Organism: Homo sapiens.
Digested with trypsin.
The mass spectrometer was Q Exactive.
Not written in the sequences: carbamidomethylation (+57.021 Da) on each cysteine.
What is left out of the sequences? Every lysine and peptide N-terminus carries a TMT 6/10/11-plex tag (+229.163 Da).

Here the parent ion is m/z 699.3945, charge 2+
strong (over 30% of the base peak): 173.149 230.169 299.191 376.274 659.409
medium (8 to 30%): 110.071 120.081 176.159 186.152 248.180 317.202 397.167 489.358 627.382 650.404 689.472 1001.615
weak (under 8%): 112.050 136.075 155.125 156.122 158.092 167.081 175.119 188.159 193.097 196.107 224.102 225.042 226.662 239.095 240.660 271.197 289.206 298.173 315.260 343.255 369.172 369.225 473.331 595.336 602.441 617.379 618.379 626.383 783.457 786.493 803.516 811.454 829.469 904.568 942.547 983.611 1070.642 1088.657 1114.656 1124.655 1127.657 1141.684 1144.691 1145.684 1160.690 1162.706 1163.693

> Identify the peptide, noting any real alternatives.
S[+79.9663]PTNSLLK
Confidence: 99%

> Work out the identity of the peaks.
- whole tag, 230.169
- a1, 369.172
- y1, 376.274
- b1, 397.167
- y2, 489.358
- y3, 602.441
- prec-H3PO4²⁺, 650.404
- y4, 689.472
- y5-NH3, 786.493
- y5, 803.516
- b6-H3PO4, 811.454
- y6, 904.568
- y7-H2O, 983.611
- y7, 1001.615

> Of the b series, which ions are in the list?
b1.

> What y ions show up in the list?
y1, y2, y3, y4, y5, y6 and y7.